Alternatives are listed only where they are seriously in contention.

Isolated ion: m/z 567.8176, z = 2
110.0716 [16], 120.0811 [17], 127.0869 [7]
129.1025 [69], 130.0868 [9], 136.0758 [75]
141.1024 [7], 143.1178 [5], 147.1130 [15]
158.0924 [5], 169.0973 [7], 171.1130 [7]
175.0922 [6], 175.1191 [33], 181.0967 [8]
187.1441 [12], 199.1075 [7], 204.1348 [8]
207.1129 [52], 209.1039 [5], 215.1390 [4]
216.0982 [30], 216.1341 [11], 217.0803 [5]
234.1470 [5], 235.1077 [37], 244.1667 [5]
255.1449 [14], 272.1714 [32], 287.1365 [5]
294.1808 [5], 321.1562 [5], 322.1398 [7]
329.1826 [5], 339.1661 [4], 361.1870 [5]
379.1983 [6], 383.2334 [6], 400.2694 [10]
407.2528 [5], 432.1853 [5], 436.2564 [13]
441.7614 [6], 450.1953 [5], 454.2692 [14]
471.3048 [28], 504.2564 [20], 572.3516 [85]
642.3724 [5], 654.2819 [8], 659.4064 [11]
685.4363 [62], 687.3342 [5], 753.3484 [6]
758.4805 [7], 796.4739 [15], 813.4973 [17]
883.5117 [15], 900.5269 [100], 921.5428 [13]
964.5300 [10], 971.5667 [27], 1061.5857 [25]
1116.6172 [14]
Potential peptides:
#1 YASQLTAKPR (prob. 99%)
Modified residues: none
Chemical formula: C50H83N15O15
Share of listed intensity explained: 62%
Backbone bonds with an ion: 9 of 9
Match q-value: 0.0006
Observed mass: 1133.621 Da
Stretches of unproven order: none
Identified fragments:
136.0758: imm Y
158.0924: y1-17
175.1191: y1
187.1441: internal-LT-28
207.1129: a2
215.1390: internal-LT
216.0982: internal-SQ
235.1077: b2
255.1449: y2-17
272.1714: y2
287.1365: internal-ASQ
322.1398: b3
329.1826: internal-SQL
400.2694: y3
407.2528: y7^2+
432.1853: b4-18
441.7614: y8-18^2+
450.1953: b4
471.3048: y4
572.3516: y5
685.4363: y6
796.4739: y7-17
813.4973: y7
900.5269: y8
971.5667: y9

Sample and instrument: The sample originates from Brachypodium distachyon. Conditions of this sample: material: leaf; health: healthy; extract: co-immunoprecipitation eluate, in-gel trypsin digest. Protease used: trypsin. For these measurements the instrument was Q Exactive HF. Multiply charged fragments may be listed at their singly charged m/z, since the data were charge-deconvoluted.